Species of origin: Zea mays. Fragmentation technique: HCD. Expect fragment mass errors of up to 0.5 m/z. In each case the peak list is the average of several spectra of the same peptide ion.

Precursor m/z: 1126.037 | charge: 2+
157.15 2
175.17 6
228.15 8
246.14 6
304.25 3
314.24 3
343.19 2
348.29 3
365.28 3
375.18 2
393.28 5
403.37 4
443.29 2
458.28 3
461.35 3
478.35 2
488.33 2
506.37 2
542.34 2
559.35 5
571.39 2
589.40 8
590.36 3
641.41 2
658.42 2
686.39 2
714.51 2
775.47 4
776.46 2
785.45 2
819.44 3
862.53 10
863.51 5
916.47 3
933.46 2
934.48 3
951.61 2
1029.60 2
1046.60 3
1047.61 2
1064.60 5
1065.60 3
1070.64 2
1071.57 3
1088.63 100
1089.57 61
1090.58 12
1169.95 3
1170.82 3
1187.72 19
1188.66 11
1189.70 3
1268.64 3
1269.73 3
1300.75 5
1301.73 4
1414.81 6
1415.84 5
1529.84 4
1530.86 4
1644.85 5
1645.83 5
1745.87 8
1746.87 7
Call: SSAFLTDDNLVPESWWVER
Probability correct: 0.99
Modifications: none; Matched intensity: 77%; Cleavages seen: 12 of 18; Residues whose order the peaks leave open: S1-A3, T6-D7, P12-E13, E18-R19
Ion assignments:
304.25 y2
403.37 y3
775.47 y5
862.53 y6
1088.63 y8
1187.72 y9
1300.75 y10
1414.81 y11
1529.84 y12
1745.87 y14
246.14 b3
393.28 b4
506.37 b5
951.61 b9
1064.60 b10
571.39 y4-H2O
1070.64 y8-H2O
1071.57 y8-NH3
228.15 b3-H2O
375.18 b4-H2O
488.33 b5-H2O
819.44 b8-H2O
933.46 b9-H2O
934.48 b9-NH3
1046.60 b10-H2O
365.28 a4
478.35 a5
776.46 y5 M+1
863.51 y6 M+1
1065.60 b10 M+1
1089.57 y8 M+1
1188.66 y9 M+1
1301.73 y10 M+1
1415.84 y11 M+1
1530.86 y12 M+1
1746.87 y14 M+1